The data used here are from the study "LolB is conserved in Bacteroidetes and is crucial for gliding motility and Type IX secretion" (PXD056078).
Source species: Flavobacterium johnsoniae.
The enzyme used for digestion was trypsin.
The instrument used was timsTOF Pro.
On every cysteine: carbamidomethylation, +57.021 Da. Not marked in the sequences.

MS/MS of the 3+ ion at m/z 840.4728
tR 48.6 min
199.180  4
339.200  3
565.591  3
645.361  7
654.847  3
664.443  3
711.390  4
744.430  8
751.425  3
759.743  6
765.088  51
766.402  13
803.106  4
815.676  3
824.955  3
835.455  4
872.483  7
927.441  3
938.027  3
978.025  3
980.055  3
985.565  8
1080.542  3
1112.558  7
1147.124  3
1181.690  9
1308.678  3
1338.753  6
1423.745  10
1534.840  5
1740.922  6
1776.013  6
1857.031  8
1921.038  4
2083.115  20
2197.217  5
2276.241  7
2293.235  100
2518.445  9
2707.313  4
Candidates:
1. IIPLQVDETSKNPVIQVLEQQK	good, 90%
Modified residues: none; Elemental formula: C112H191N29O36; Mass error: -1.6 ppm; Explained intensity: 73%; Cleavages seen: 10 of 21; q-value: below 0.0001; Neutral mass: 2518.397 Da; Order not fixed by the main ion series: P3-L4, E8-N12, P13-V14, L18-K22
Identified fragments:
2293.235 y20
765.088 y20 3+
2083.115 y18
1181.690 y10
1857.031 b17-H2O
744.430 y6
985.565 y8
872.483 y7
645.361 y5
2276.241 y20-NH3
1740.922 y15
1776.013 b16
1338.753 b12
1534.840 b14
199.180 a2
664.443 b6
339.200 int. PLQ
978.025 y17 2+
938.027 b17 2+
1147.124 y20 2+